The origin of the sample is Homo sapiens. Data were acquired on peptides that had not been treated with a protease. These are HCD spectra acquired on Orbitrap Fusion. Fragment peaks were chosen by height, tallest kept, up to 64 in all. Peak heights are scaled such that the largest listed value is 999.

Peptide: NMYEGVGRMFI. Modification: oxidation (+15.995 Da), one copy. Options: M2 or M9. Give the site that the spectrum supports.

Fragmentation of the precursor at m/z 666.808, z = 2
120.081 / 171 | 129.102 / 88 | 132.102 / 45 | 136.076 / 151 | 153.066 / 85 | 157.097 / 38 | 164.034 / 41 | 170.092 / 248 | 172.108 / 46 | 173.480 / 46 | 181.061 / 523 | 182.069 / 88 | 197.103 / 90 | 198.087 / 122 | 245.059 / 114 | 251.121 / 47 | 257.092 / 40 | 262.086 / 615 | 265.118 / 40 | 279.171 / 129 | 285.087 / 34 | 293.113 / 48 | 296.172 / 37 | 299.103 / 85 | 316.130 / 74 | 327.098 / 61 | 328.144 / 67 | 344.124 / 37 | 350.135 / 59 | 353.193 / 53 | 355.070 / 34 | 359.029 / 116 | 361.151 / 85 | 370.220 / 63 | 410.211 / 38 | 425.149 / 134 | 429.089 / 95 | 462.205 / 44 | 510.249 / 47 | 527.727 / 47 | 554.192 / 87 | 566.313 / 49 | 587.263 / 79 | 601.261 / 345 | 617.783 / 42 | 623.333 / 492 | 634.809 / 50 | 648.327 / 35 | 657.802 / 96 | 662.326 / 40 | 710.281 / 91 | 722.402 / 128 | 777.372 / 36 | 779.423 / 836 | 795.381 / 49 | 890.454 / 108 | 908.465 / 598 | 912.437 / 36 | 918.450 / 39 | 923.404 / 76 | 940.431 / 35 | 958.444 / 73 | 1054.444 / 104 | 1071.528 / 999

Checked against b2 at 262.086, y7 at 779.423 and y9 at 1071.528: M2 fits, no fit for M9. Modification site M2, peptide NM[+15.9949]YEGVGRMFI.

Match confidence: very strong, 99%
Matched peaks: 132.102 is y1; 279.171 is y2; 410.211 is y3; 566.313 is y4; 623.333 is y5; 722.402 is y6; 779.423 is y7; 908.465 is y8; 1071.528 is y9; 262.086 is b2; 425.149 is b3; 554.192 is b4; 710.281 is b6; 923.404 is b8; 462.205 is b8 2+; 1054.444 is b9; 527.727 is b9 2+; 601.261 is b10 2+; 353.193 is y6-NH3 2+; 890.454 is y8-H2O; 198.087 is b2-CH4SO; 245.059 is b2-NH3; 361.151 is b3-CH4SO; 634.809 is precursor-CH4SO 2+; 657.802 is precursor-H2O 2+; 129.102 is internal GV-CO; 157.097 is internal GV; 265.118 is internal YE-CO; 293.113 is internal YE; 350.135 is internal YEG; 370.220 is internal GVGR; 120.081 is Imm-F; 136.076 is Imm-Y